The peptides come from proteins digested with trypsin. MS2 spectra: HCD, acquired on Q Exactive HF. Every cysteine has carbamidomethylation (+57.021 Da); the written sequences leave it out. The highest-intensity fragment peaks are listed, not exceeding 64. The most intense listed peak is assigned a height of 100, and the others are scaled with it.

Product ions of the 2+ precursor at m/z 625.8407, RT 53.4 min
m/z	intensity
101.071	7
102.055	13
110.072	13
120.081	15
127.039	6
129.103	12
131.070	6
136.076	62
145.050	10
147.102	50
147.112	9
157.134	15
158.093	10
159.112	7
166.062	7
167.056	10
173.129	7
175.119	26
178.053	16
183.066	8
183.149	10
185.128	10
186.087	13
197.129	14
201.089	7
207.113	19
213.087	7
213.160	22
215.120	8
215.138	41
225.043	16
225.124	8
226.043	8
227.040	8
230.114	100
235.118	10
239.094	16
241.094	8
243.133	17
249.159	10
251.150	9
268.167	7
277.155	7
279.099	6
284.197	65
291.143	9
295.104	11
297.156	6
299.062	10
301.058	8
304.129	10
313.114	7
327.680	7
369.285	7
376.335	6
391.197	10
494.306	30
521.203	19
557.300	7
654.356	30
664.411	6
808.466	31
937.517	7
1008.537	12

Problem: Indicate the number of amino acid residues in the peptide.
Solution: 12 residues in total.

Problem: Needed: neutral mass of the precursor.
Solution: 1249.667 Da, where the mass equals 2 times (m/z − 1.00728).

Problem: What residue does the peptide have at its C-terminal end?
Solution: Lysine, K.

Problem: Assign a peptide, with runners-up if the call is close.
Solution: {"ELAEGSGLPHLK": "high"}

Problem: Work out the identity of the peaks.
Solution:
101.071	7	n/a
102.055	13	a1
110.072	13	H immonium
120.081	15	n/a
127.039	6	n/a
129.103	12	y1-H2O
131.070	6	n/a
136.076	62	n/a
145.050	10	n/a
147.102	50	n/a
147.112	9	y1
157.134	15	n/a
158.093	10	n/a
159.112	7	n/a
166.062	7	n/a
167.056	10	n/a
173.129	7	n/a
175.119	26	n/a
178.053	16	n/a
183.066	8	n/a
183.149	10	n/a
185.128	10	n/a
186.087	13	n/a
197.129	14	n/a
201.089	7	n/a
207.113	19	n/a
213.087	7	n/a
213.160	22	n/a
215.120	8	n/a
215.138	41	a2
225.043	16	n/a
225.124	8	b2-H2O
226.043	8	n/a
227.040	8	n/a
230.114	100	n/a
235.118	10	n/a
239.094	16	n/a
241.094	8	n/a
243.133	17	b2
249.159	10	n/a
251.150	9	n/a
268.167	7	n/a
277.155	7	n/a
279.099	6	n/a
284.197	65	n/a
291.143	9	n/a
295.104	11	n/a
297.156	6	n/a
299.062	10	n/a
301.058	8	n/a
304.129	10	n/a
313.114	7	n/a
327.680	7	n/a
369.285	7	n/a
376.335	6	n/a
391.197	10	n/a
494.306	30	y4
521.203	19	n/a
557.300	7	n/a
654.356	30	n/a
664.411	6	y6
808.466	31	y8
937.517	7	n/a
1008.537	12	y10

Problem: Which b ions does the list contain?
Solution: b2.

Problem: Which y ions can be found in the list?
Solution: y1, y4, y6, y8 and y10.

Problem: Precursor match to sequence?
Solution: Using the theoretical m/z of 625.8406, one obtains an error of +0.2 ppm.